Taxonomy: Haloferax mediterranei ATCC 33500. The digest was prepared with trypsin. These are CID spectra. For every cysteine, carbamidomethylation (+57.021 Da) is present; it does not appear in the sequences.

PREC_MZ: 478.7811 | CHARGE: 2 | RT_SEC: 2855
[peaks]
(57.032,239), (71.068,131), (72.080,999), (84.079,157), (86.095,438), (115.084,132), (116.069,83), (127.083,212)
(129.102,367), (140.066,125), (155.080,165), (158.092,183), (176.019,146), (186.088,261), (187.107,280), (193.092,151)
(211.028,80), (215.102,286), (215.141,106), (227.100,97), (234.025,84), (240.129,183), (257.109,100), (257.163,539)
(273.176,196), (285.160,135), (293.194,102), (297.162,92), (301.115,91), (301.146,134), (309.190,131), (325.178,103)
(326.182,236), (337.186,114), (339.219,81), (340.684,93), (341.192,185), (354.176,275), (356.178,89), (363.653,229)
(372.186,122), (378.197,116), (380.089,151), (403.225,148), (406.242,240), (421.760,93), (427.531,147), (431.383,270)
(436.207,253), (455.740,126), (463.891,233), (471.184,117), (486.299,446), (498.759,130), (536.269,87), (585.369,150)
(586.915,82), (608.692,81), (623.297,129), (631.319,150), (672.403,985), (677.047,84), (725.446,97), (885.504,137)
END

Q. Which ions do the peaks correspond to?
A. y4 at 486.299 | y5 at 585.369 | y5++ at 293.194 | y6 at 672.403 | y9 at 885.504 | b3 at 186.088 | b4 at 285.160 | b5 at 372.186 | y8-NH3++ at 406.242 | b5-H2O at 354.176 | a3 at 158.092 | a4 at 257.163 | immonium V at 72.080 | immonium L/I at 86.095

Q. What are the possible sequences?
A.
1) AGGVSVPTLR (0.99)

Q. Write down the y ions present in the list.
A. y4, y5, y6 and y9.

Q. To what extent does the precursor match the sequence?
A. The calculated m/z comes out at 478.7798, for an error of +2.7 ppm.

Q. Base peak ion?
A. The signal at m/z 72.080 corresponds to immonium V, namely the immonium ion of valine.

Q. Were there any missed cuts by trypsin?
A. No missed sites.